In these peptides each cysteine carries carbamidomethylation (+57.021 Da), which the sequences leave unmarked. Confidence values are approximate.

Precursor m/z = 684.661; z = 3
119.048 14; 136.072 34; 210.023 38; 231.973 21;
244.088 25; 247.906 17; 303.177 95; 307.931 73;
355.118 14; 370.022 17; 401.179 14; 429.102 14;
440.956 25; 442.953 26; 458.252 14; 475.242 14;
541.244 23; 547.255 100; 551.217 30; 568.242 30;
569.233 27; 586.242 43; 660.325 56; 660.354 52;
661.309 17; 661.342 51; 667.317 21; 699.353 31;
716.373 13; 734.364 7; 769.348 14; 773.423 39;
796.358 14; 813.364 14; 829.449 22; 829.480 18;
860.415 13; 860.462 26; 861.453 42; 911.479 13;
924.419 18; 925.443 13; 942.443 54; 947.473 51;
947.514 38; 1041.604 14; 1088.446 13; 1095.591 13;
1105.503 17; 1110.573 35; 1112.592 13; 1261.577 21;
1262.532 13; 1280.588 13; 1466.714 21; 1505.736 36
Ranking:
1) ENENVINEYSSILEDQR 99%
Chemical formula: C85H134N24O35 | Backbone bonds with an ion: 8 of 16 | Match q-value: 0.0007 | From protein: Fibrinogen beta chain (Fgb, Q8K0E8) | Protein's organism: Mus musculus
Marked peaks:
119.048 14 <unknown>; 136.072 34 <unknown>; 210.023 38 <unknown>; 231.973 21 <unknown>;
244.088 25 <unknown>; 247.906 17 <unknown>; 303.177 95 <y2>; 307.931 73 <unknown>;
355.118 14 <b3-H2O>; 370.022 17 <unknown>; 401.179 14 <y3-NH3>; 429.102 14 <unknown>;
440.956 25 <unknown>; 442.953 26 <unknown>; 458.252 14 <unknown>; 475.242 14 <unknown>;
541.244 23 <unknown>; 547.255 100 <y4>; 551.217 30 <unknown>; 568.242 30 <b5-H2O>;
569.233 27 <unknown>; 586.242 43 <b5>; 660.325 56 <y5>; 660.354 52 <unknown>;
661.309 17 <unknown>; 661.342 51 <unknown>; 667.317 21 <unknown>; 699.353 31 <unknown>;
716.373 13 <unknown>; 734.364 7 <unknown>; 769.348 14 <unknown>; 773.423 39 <y6>;
796.358 14 <b7-NH3>; 813.364 14 <b7>; 829.449 22 <unknown>; 829.480 18 <unknown>;
860.415 13 <unknown>; 860.462 26 <y7>; 861.453 42 <unknown>; 911.479 13 <unknown>;
924.419 18 <b8-H2O>; 925.443 13 <unknown>; 942.443 54 <unknown>; 947.473 51 <y8>;
947.514 38 <unknown>; 1041.604 14 <unknown>; 1088.446 13 <b9-NH3>; 1095.591 13 <unknown>;
1105.503 17 <unknown>; 1110.573 35 <unknown>; 1112.592 13 <unknown>; 1261.577 21 <unknown>;
1262.532 13 <b11-NH3>; 1280.588 13 <unknown>; 1466.714 21 <y12>; 1505.736 36 <b13>

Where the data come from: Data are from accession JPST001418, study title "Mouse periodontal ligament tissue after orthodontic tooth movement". Sample source (organism): Mus musculus. Conditions of this sample: strain: C57BL/6J; material: periodontal ligament, distal side (tension); treatment: orthodontic tooth movement (Ni-Ti coil spring, 25 gf); time: 14 days. The sample was digested using trypsin. The data come from TripleTOF 5600.